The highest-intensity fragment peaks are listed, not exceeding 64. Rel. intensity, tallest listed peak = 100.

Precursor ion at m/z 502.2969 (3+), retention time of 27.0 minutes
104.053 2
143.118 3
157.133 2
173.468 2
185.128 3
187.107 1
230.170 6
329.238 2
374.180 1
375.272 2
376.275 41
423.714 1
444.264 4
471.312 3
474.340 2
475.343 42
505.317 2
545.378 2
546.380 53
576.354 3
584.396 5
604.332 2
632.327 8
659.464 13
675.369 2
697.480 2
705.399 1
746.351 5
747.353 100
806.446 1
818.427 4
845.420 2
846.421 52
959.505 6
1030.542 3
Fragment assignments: 376.275 [y1], 475.343 [y2], 546.380 [y3], 659.464 [y4], 329.238 [b1], 444.264 [b2], 632.327 [b4], 747.353 [b5], 846.421 [b6], 959.505 [b7], 1030.542 [b8], 604.332 [a4], 818.427 [a6], 157.133 [LA-CO internal], 185.128 [LA internal], 104.053 [immonium M], 230.170 [cleaved tag]
Peptide call: [TMT6plex]-VN[Deamidated]GMDVLAVK[TMT6plex] (very strong, 99%)
Modifications: a TMT 6/10/11-plex tag on the N-terminus, deamidation on N2 and a TMT 6/10/11-plex tag on K10 | Mass error: -3.2 ppm | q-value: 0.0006 | Source protein: Pyruvate dehydrogenase E1 component subunit alpha, mitochondrial (CTHT_0069820, G0SHF3) | Residues: 273-282 | Organism: Chaetomium thermophilum | Neutral mass: 1503.869 Da

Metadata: This sample is of Thermochaetoides thermophila origin. Experimental condition: strain: CGMCC 3.17990; material: mycelium; medium: CCM medium; time: 3 days growth; temperature: 30, 50 and 55 °C mixed in one TMT set; fraction: 3. The proteins had been digested by trypsin. The peptide ions were fragmented by HCD; the mass spectrometer was Q Exactive Plus.